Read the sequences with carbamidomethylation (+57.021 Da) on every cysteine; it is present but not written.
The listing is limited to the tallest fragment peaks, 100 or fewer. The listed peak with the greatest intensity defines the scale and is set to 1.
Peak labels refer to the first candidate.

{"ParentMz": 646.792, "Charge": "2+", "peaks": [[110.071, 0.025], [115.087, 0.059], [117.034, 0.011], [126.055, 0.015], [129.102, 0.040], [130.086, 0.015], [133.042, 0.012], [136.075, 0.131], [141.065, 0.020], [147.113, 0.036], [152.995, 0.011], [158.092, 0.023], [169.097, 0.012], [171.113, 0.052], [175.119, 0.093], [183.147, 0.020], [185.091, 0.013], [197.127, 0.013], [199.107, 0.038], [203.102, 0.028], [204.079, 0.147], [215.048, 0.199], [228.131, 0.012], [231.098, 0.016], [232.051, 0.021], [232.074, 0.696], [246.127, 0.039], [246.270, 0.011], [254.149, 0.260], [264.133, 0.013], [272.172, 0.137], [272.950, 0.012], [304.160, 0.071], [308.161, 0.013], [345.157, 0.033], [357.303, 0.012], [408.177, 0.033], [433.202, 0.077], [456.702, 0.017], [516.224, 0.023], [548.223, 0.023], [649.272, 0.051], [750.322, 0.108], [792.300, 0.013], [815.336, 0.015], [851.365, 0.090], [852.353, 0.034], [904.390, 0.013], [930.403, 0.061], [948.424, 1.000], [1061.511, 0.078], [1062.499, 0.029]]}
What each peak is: 175.119 is y1, 304.160 is y2, 433.202 is y3, 548.223 is y4, 649.272 is y5, 750.322 is y6, 851.365 is y7, 948.424 is y8, 1061.511 is y9, 232.074 is b2, 345.157 is b3, 158.092 is y1-17, 930.403 is y8-18, 204.079 is a2, 171.113 is PT-28 internal, 185.091 is TT-18 internal, 199.107 is PT internal, 203.102 is TT internal, 516.224 is PTTTD internal, 133.042 is imm. C(cam)
Peptide call: ACLPTTTDEQ[Deamidated]R
How sure: high
Formula: C51H85N15O22S
Theoretical neutral mass: 1291.5714 Da
Intensity explained: 68%
Bond coverage: 9 of 10
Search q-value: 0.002
Protein: NADH:ubiquinone reductase (non-electrogenic) (DASC09_010990, A0AAV5QGC4)
Residues: 303-313
Observed mass: 1291.569 Da
Stretches of unproven order: A1-C2

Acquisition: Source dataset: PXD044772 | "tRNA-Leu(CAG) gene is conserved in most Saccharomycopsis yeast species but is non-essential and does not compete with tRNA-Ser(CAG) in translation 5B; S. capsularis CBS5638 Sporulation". The sample was taken from Saccharomycopsis capsularis. Conditions of this sample: strain: CBS5638; material: cells; treatment: sporulation; time: 24 days; medium: YM agar. Digestion: trypsin. Data acquired on Q Exactive. Peaks come from MaxQuant's processed lists, in which most multiply charged fragments are given as 1+.